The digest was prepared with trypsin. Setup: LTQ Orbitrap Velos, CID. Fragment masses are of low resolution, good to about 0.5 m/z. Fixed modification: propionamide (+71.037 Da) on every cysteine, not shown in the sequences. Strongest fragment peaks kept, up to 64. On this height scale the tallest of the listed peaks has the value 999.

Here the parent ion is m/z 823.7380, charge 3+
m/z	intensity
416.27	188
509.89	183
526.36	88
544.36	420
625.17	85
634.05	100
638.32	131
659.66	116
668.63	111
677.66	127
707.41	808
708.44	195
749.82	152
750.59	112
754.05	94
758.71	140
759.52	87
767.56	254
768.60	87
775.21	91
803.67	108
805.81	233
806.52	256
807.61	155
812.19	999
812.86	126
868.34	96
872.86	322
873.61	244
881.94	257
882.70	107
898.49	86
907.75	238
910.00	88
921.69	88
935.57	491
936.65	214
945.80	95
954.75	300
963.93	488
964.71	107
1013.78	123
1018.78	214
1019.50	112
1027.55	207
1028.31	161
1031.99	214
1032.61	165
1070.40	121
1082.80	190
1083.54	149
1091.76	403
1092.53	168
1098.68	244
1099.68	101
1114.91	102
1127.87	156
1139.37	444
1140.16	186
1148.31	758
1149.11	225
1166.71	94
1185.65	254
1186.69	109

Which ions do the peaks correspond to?
416.27,y3
526.36,y4-H2O or b5-NH3
544.36,y4
634.05,b12-H2O++
707.41,y5
708.44,y5 isotope
803.67,y13++
881.94,b16++
907.75,y15++
935.57,y7
936.65,y7 isotope
963.93,y16++ or b17++
1013.78,y17++
1027.55,b18++
1091.76,b19++
1098.68,y8
1099.68,y8 isotope
1127.87,y19++
1148.31,b20++
1185.65,y9
1186.69,y9 isotope

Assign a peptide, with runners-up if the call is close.
QSDLVIHAGDFTSYDLYQQIR (confidence 0.99)

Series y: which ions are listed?
y3, y4, y5, y7, y8, y9, y13, y15, y17 and y19.